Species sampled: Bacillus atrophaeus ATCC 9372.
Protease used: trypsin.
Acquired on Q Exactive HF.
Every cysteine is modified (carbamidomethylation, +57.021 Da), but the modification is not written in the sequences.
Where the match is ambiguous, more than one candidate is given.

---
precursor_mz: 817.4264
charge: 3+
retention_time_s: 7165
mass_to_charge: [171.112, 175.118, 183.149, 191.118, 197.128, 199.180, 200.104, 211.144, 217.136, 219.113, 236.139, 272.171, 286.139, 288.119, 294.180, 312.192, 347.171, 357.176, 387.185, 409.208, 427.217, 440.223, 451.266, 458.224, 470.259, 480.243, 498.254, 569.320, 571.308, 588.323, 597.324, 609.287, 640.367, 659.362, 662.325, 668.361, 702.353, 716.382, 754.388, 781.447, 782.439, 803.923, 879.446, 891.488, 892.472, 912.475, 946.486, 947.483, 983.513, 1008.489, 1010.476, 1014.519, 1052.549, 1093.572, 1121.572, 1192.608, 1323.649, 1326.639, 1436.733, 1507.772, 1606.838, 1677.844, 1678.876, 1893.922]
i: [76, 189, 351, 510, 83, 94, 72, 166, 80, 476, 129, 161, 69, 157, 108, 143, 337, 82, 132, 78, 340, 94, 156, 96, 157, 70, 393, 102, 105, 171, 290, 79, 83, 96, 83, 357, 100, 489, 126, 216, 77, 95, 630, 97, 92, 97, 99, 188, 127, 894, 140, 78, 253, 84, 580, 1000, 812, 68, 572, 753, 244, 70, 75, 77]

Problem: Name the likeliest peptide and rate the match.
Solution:
* FAQPITDAVALMAIEYGAHYIR, probability 99%

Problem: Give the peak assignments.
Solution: 171.112: internal AV, 175.118: y1, 183.149: internal PI-CO, 191.118: a2, 200.104: internal AQ, 211.144: internal PI, 219.113: b2, 286.139: internal DAV, 288.119: internal TDA, 294.180: internal PIT-H2O, 312.192: internal PIT, 347.171: b3, 357.176: internal DAVA, 387.185: internal TDAV, 427.217: internal PITD, 440.223: y7^2, 451.266: y3, 498.254: internal PITDA, 588.323: y4, 597.324: internal PITDAV, 659.362: y5, 662.325: y11^2, 716.382: y6, 754.388: y13^2, 803.923: y14^2, 879.446: y7, 947.483: y17^2, 1008.489: y8, 1014.519: b10, 1052.549: y19^2, 1121.572: y9, 1192.608: y10, 1323.649: y11, 1436.733: y12, 1507.772: y13, 1606.838: y14

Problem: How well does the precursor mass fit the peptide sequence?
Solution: Calc. m/z 817.4227, error +4.5 ppm.

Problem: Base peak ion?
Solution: mz=1192.608; ion=y10; description=the last 10 residues (AIEYGAHYIR), charge 1+

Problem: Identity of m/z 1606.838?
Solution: m/z 1606.838: y14, the last 14 residues (VALMAIEYGAHYIR), charge 1+.